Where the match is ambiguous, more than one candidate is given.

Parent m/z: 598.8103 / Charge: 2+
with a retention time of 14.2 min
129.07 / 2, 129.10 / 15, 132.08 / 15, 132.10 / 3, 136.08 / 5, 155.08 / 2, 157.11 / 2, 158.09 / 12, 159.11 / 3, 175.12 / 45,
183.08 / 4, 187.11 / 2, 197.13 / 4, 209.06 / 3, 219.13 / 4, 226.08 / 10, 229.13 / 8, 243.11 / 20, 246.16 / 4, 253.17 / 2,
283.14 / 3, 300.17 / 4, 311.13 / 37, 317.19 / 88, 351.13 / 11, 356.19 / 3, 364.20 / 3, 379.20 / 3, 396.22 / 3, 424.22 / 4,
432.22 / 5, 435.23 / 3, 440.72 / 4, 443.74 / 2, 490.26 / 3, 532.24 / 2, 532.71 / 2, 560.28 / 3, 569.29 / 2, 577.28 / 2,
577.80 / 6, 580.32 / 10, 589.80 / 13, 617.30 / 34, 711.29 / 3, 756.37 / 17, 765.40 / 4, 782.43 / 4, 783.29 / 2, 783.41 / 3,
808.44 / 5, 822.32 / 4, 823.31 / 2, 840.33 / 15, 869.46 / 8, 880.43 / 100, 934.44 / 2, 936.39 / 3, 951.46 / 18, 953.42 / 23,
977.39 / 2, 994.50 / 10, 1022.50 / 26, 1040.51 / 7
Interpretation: [-17.0265]-QAQLRGQDAAR
Estimated confidence: 99%
Mods: cyclisation to pyroglutamate on the N-terminus
Precursor mass error: +0.2 ppm
Share of listed intensity explained: 70%
Precursor neutral mass: 1195.606 Da
Matched peaks: y1 = 175.12; y2 = 246.16; y3 = 317.19; y4 = 432.22; y5 = 560.28; y6 = 617.30; y8(2+) = 443.74; b2 = 183.08; b3 = 311.13; b4 = 424.22; b5 = 580.32; b7 = 765.40; b8 = 880.43; b8(2+) = 440.72; b9 = 951.46; b10 = 1022.50; y1-18 = 157.11; y1-17 = 158.09; y2-17 = 229.13; y3-17 = 300.17; y7-17 = 756.37; y8-17 = 869.46; y8-17(2+) = 435.23; b9-17 = 934.44; a2 = 155.08; a3 = 283.14; a4 = 396.22; a10 = 994.50; precursor-18(2+) = 589.80

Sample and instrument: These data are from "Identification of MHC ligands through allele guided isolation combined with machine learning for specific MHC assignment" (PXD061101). The sample is from Homo sapiens. Sample details: strain: LP-1; material: cell line MHC class I immunopeptides; extract: 50% acetonitrile C18 elution. Proteolytic digestion was not part of the sample preparation. Instrument and fragmentation method: Q Exactive, HCD.